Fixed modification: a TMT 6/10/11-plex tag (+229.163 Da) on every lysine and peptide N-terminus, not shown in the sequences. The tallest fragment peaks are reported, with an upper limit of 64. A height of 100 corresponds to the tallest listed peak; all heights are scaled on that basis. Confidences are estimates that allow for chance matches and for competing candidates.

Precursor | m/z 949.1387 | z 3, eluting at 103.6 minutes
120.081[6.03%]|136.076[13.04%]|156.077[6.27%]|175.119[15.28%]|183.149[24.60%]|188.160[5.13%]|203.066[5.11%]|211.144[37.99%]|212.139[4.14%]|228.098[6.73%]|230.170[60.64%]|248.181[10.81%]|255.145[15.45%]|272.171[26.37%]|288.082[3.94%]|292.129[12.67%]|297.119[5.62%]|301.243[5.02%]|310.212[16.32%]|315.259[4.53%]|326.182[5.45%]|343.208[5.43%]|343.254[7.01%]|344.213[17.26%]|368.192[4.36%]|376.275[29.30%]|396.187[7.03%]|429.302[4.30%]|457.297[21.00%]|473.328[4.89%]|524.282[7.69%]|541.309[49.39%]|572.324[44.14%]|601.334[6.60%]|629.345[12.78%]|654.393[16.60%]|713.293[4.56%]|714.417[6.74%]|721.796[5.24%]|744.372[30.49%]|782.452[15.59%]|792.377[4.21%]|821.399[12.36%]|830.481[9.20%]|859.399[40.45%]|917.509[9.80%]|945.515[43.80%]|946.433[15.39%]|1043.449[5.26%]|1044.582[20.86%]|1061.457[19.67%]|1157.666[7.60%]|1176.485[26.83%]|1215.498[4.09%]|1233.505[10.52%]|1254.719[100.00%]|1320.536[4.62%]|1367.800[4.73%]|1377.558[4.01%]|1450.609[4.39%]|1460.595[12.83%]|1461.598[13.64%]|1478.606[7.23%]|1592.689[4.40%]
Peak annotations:
y1 +R	175.119
y2 +P	272.171
y3 +A	343.208
y5 +PT	541.309
y6 +L	654.393
y7 +Q	782.452
y8 +Y	945.515
y9 +V	1044.582
y10 +L	1157.666
y11 +P	1254.719
y12 +L	1367.800
b1 +N	344.213
b2 +L	457.297
b3 +D	572.324
b4 +G	629.345
b5 +D	744.372
b6 +D	859.399
b7 +S	946.433
b8 +D	1061.457
b9 +D	1176.485
b10 +G	1233.505
b11 +S	1320.536
b12 +G	1377.558
b13 +T	1478.606
y2-NH3	255.145
y3-NH3	326.182
y5-NH3	524.282
b8-H2O	1043.449
b10-H2O	1215.498
b13-H2O	1460.595
a2	429.302
a13	1450.609
internal-LP-CO	183.149
internal-DS	203.066
internal-LP	211.144
internal-DGD	288.082
internal-YQ	292.129
internal-PLV	310.212
internal-PLVYQ	601.334
internal-PLVYQL	714.417
immonium Y	136.076
cleaved tag	230.170
b13-H2O isotope	1461.598
Suggested sequence: NLDGDDSDDGSGTLPLVYQLPTAPR [very strong, 99%]
Precursor mass error: -1.3 ppm
Share of listed intensity explained: 84%
Cleavages seen: 23 of 24
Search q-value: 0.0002
Observed mass: 2844.394 Da
Order taken from the database: P21-T22

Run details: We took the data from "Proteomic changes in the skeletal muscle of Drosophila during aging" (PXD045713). The specimen is from Drosophila melanogaster. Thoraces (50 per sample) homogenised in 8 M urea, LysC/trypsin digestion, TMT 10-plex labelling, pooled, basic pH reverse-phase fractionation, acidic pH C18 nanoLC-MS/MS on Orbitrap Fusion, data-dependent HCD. Sample conditions: run type: fraction series; strain: w1118; material: thorax (skeletal muscle), male; mixed conditions: age 1 week and 8 weeks; fraction: 12. Enzyme: trypsin. The peptide ions were fragmented by HCD; the mass spectrometer was Orbitrap Fusion.